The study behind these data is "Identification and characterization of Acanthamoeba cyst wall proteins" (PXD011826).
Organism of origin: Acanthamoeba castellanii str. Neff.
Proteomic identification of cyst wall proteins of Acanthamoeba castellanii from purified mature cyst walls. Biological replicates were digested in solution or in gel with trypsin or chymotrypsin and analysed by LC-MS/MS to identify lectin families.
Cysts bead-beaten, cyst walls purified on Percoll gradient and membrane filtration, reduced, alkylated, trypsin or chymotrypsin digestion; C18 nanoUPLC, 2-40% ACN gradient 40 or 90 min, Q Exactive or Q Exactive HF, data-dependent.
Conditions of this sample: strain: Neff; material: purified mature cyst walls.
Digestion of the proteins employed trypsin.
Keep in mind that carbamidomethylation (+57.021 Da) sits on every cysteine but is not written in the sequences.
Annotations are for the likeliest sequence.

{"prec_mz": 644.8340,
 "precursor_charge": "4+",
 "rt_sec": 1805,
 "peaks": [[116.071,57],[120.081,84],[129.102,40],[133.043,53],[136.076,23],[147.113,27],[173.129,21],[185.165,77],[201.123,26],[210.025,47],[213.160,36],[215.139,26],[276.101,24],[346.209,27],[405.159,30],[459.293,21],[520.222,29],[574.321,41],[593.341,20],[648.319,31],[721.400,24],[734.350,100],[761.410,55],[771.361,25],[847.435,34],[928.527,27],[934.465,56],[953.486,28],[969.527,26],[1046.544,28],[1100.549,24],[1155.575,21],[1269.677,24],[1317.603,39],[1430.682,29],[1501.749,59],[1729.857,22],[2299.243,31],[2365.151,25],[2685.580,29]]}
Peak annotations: 734.350 (y6) | 185.165 (a2) | 934.465 (y8) | 133.043 (C(cam) immonium) | 574.321 (y5) | 129.102 (y1-H2O) | 213.160 (b2) | 847.435 (y7) | 1430.682 (b12) | 147.113 (y1) | 346.209 (y3) | 1100.549 (b9) | 459.293 (y4)
Proposed peptide: LVCVDRNDKLCGVLSLCDLAQK (prob. 90%)
PTMs: only the fixed ones | Precursor error: +5.8 ppm | From protein: CBS domain containing protein (ACA1_246090, L8GMN2) | Species: Acanthamoeba castellanii | Precursor neutral mass: 2575.307 Da